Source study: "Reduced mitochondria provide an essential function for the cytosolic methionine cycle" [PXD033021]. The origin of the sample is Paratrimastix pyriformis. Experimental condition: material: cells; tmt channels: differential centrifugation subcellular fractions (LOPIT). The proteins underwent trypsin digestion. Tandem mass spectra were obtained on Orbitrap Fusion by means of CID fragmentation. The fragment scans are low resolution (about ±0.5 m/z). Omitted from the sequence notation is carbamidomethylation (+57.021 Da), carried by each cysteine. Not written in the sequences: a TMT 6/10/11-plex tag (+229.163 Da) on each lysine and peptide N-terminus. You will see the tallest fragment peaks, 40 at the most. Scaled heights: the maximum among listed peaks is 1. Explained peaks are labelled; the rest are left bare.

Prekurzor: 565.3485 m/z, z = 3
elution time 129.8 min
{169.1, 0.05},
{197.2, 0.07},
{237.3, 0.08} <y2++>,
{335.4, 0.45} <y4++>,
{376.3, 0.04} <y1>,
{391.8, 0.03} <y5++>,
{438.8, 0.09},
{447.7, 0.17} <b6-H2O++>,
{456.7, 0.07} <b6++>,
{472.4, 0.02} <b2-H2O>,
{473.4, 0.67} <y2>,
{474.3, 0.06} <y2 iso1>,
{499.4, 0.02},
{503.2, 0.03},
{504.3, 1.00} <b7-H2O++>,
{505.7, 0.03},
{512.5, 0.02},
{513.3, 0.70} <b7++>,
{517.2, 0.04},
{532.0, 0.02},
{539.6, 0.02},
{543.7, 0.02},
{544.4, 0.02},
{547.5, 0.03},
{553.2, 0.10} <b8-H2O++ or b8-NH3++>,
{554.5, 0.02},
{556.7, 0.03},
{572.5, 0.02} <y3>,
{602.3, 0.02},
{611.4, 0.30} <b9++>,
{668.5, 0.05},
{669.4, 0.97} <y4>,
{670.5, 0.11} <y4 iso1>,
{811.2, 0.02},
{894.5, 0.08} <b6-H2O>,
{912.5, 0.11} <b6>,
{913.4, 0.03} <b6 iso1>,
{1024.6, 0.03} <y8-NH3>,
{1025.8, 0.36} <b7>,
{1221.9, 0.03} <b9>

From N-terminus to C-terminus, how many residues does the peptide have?
It contains 11 residues.

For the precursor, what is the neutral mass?
Result 1693.024 Da; calc: (m/z − 1.00728) × 3.

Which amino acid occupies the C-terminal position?
That is lysine (K).

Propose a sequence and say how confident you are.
{"LFYGTTLPVPK": "near certain, 99%"}

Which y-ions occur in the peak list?
y1, y2, y3, y4 and y5.